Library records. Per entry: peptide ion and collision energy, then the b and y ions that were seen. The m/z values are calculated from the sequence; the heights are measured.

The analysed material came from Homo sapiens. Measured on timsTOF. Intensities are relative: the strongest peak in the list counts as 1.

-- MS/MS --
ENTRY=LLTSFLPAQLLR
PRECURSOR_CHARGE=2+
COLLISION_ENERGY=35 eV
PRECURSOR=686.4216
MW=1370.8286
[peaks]
	227.175 : 0.04 b2
	288.203 : 0.03 y2
	328.223 : 0.04 b3
	401.287 : 0.03 y3
	415.255 : 0.03 b4
	529.346 : 0.05 y4
	562.324 : 0.10 b5
	600.383 : 0.03 y5
	675.408 : 0.02 b6
	697.436 : 1.00 y6
	772.460 : 0.02 b7
	810.520 : 0.27 y7
	843.497 : 0.02 b8
	957.588 : 0.13 y8
	971.556 : 0.02 b9
	1044.620 : 0.12 y9
	1084.640 : 0.02 b10
	1145.668 : 0.16 y10
	1258.752 : 0.02 y11

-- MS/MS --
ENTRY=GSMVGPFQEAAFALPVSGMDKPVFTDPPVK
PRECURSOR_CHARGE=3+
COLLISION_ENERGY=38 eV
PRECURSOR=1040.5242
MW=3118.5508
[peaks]
	375.170 : 0.30 b4
	432.191 : 0.85 b5
	440.287 : 0.86 y4
	676.312 : 0.18 b7
	804.371 : 0.26 b8
	857.448 : 0.43 y16++
	913.990 : 0.40 y17++
	933.413 : 0.25 b9
	949.508 : 0.58 y18++
	999.551 : 0.23 y9
	1004.451 : 0.46 b10
	1023.042 : 0.48 y19++
	1058.561 : 0.38 y20++
	1075.488 : 0.24 b11
	1094.080 : 0.34 y21++
	1127.646 : 0.17 y10
	1158.601 : 0.52 y22++
	1159.071 : 0.43 b23++
	1222.630 : 0.41 y23++
	1293.593 : 0.14 b13
	1344.691 : 1.00 y25++
	1373.201 : 0.45 y26++
	1373.713 : 0.15 y12
	1406.677 : 0.14 b14
	1488.256 : 0.18 y28++

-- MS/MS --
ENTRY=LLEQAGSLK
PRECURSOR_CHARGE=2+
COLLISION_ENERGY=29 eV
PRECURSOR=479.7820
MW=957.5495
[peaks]
	227.175 : 0.19 b2
	356.218 : 0.35 b3
	404.250 : 0.80 y4
	475.287 : 0.66 y5
	603.346 : 0.73 y6
	699.367 : 0.23 b7
	732.389 : 1.00 y7
	845.473 : 0.58 y8

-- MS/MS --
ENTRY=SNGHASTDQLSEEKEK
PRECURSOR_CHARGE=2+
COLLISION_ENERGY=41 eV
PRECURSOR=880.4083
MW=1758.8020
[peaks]
	396.163 : 1.00 b4
	404.250 : 0.41 y3
	467.200 : 0.79 b5
	533.293 : 0.43 y4
	554.232 : 0.62 b6
	749.368 : 0.20 y6
	770.306 : 0.44 b8
	1011.449 : 0.34 b10
	1206.585 : 0.50 y10
	1293.617 : 0.34 y11
	1356.566 : 0.53 b13
	1364.654 : 0.39 y12

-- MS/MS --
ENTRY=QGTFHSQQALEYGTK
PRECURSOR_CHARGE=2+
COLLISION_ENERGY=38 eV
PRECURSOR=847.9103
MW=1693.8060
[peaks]
	305.182 : 1.00 y3
	434.203 : 0.72 b4
	468.245 : 0.75 y4
	571.262 : 0.49 b5
	597.288 : 0.55 y5
	658.294 : 0.67 b6
	710.372 : 0.71 y6
	781.409 : 0.73 y7
	786.353 : 0.44 b7
	909.468 : 0.41 y8
	985.449 : 0.64 b9
	1037.526 : 0.54 y9
	1098.533 : 0.27 b10
	1124.558 : 0.73 y10
	1261.617 : 0.37 y11
	1390.639 : 0.28 b12

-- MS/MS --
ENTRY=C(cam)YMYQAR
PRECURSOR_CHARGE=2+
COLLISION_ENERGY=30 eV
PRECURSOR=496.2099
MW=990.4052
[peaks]
	246.156 : 0.12 y2
	324.101 : 0.15 b2
	374.215 : 0.40 y3
	455.142 : 0.21 b3
	537.278 : 0.57 y4
	668.318 : 1.00 y5
	831.382 : 0.24 y6

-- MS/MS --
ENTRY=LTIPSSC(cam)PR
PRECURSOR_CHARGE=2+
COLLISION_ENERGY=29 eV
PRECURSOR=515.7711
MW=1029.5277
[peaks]
	272.172 : 0.11 y2
	425.276 : 0.05 b4
	432.202 : 0.11 y3
	519.234 : 0.05 y4
	606.266 : 0.20 y5
	703.319 : 1.00 y6
	759.371 : 0.09 b7
	816.403 : 0.12 y7
	856.423 : 0.07 b8
	917.451 : 0.08 y8

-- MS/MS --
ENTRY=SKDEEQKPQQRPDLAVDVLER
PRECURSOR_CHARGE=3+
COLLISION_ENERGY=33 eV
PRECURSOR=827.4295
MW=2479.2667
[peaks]
	331.161 : 1.00 b3
	516.314 : 0.42 y4
	589.246 : 0.79 b5
	641.859 : 0.65 y11++
	717.305 : 0.73 b6
	783.879 : 0.50 b13++
	818.444 : 0.41 y14++
	845.400 : 0.83 b7
	914.531 : 0.45 y8
	942.453 : 0.52 b8
	982.987 : 0.88 b17++
	1133.077 : 0.86 y19++

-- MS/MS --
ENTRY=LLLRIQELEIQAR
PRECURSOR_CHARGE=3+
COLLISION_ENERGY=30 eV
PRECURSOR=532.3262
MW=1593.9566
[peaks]
	227.175 : 0.22 b2
	340.259 : 0.28 b3
	550.309 : 0.36 y9++
	628.359 : 0.60 y10++
	684.902 : 1.00 y11++
	741.444 : 0.19 y12++

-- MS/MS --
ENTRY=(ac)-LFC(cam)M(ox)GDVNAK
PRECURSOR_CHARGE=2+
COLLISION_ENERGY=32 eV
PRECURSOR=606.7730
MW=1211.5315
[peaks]
	332.193 : 0.11 y3
	431.261 : 0.12 y4
	546.288 : 0.28 y5
	603.310 : 1.00 y6
	610.236 : 0.35 b4
	667.258 : 0.10 b5
	750.345 : 0.10 y7
	782.285 : 0.05 b6
	910.376 : 0.13 y8

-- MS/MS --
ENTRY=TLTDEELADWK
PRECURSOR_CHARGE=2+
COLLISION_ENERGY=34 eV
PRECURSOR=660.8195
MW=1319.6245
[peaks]
	215.139 : 0.22 b2
	316.187 : 0.66 b3
	333.192 : 1.00 y2
	431.214 : 0.51 b4
	448.219 : 0.72 y3
	519.256 : 0.31 y4
	560.256 : 0.21 b5
	632.340 : 0.74 y5
	689.299 : 0.19 b6
	761.383 : 0.41 y6
	873.420 : 0.35 b8
	890.425 : 0.18 y7
	988.447 : 0.29 b9
	1005.452 : 0.29 y8
	1106.500 : 0.66 y9
	1174.526 : 0.18 b10

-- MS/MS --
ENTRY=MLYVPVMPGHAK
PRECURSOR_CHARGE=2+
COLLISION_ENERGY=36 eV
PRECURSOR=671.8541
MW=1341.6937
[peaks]
	218.150 : 0.21 y2
	245.132 : 0.25 b2
	355.209 : 0.14 y3
	408.195 : 0.19 b3
	412.230 : 0.15 y4
	507.264 : 0.27 b4
	509.283 : 0.52 y5
	640.324 : 0.58 y6
	703.385 : 0.23 b6
	739.392 : 0.13 y7
	836.445 : 1.00 y8
	935.513 : 0.15 y9
	1098.576 : 0.12 y10
	1125.558 : 0.18 b10
	1196.595 : 0.11 b11

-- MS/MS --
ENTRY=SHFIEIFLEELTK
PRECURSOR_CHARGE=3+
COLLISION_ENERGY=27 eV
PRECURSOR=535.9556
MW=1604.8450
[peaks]
	361.245 : 0.25 y3
	372.167 : 0.52 b3
	440.245 : 0.54 y7++
	485.251 : 0.25 b4
	490.287 : 0.37 y4
	614.293 : 0.53 b5
	619.330 : 0.51 y5
	727.377 : 1.00 b6
	732.414 : 0.38 y6
	874.446 : 0.31 b7
	879.482 : 0.38 y7
	987.530 : 0.38 b8
	992.566 : 0.50 y8

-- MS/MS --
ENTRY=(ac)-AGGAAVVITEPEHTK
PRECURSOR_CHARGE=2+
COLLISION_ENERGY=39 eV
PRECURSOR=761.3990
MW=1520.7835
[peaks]
	299.135 : 0.35 b4
	370.172 : 0.69 b5
	469.241 : 0.61 b6
	568.309 : 0.39 b7
	611.315 : 0.43 y5
	681.393 : 0.24 b8
	740.357 : 0.23 y6
	782.441 : 0.26 b9
	841.405 : 1.00 y7
	911.483 : 0.17 b10
	954.489 : 0.35 y8
	1008.536 : 0.10 b11
	1053.557 : 0.50 y9
	1152.626 : 0.13 y10
	1223.663 : 0.22 y11